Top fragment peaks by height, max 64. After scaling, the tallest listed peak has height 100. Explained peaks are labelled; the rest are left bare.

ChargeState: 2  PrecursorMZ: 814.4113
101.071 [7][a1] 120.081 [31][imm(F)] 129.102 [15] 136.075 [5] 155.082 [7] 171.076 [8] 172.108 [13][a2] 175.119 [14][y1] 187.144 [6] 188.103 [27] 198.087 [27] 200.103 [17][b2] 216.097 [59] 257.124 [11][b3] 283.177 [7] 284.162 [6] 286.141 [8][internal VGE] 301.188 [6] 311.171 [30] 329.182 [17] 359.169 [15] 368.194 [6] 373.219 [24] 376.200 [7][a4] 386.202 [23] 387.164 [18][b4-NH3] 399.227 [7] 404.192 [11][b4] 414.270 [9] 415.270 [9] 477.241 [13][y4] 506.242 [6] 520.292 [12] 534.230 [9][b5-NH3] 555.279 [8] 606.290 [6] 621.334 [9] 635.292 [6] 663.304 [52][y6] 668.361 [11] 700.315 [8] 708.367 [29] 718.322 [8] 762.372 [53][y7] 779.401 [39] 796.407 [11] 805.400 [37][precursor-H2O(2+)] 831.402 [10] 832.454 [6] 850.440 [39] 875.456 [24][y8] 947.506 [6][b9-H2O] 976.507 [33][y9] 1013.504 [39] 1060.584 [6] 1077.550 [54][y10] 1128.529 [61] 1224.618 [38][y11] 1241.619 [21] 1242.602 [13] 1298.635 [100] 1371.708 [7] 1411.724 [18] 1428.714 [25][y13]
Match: QAGFFTTIVGESSQR
ID confidence: very strong
Error: +4.8 ppm
Cleavages seen: 10 of 14
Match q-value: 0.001
Measured neutral mass: 1626.808 Da
Probable second peptide in the scan: NTIGLDYAASTFPTR (2+), giving b2 216.097, b3 329.182, y3 373.219, b4 386.202, y5 621.334, y6 708.367, y7 779.401, y8 850.440, y9 1013.504, y10 1128.529, y11 1241.619, y12 1298.635, y13 1411.724

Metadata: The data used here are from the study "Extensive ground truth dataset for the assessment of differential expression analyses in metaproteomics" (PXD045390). A ground-truth metaproteomics dataset built to benchmark statistical methods for differential protein abundance. Six microbes were grown in biological quadruplicate under one or two conditions (temperature, light, medium, or closely related strains) and their peptides were mixed at defined ratios into three background matrices (mouse feces, sterile corn root, gnotobiotic mouse feces), giving 13 mixes of different complexity in quadruplicate; pure cultures were also measured. Proteolysis was carried out with trypsin. Peptides were fragmented with HCD and the spectra were recorded on Orbitrap Exploris 480.